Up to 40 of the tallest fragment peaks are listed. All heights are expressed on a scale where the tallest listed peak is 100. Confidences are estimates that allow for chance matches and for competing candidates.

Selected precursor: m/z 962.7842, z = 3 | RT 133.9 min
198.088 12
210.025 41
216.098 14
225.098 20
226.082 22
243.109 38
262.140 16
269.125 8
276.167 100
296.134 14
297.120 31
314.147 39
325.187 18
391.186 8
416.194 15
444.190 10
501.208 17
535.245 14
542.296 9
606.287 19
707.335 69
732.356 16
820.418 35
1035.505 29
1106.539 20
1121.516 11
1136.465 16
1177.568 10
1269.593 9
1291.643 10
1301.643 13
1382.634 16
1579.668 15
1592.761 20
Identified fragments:
216.098,y4-NH3²⁺
225.098,b2-H2O
226.082,b2-NH3
243.109,b2
276.167,y2
296.134,b3-H2O
297.120,b3-NH3
314.147,b3
391.186,y3
444.190,b4-NH3
501.208,b5-NH3
535.245,y5
606.287,y6
707.335,y7
820.418,y8
1035.505,y10
1106.539,y11
1177.568,y12
1579.668,b14-NH3
Peptide call: QNAFGFMDADRLDDLAASQLTASGDTR [90%]
Modifications: none | Molecular formula: C120H188N36O45S | Calculated mass: 2885.3250 Da | Precursor mass error: +2.0 ppm | Share of listed intensity explained: 69% | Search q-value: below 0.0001 | Taxon: Leishmania tarentolae | Residues the ladder does not order: Q1-N2, F4-L15, S18-Q19, S23-G24, T26-R27

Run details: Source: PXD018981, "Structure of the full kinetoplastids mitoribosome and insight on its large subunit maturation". The study covers Leishmania tarentolae and Trypanosoma cruzi cruzi. Enzyme: trypsin. MS instrument: Q Exactive.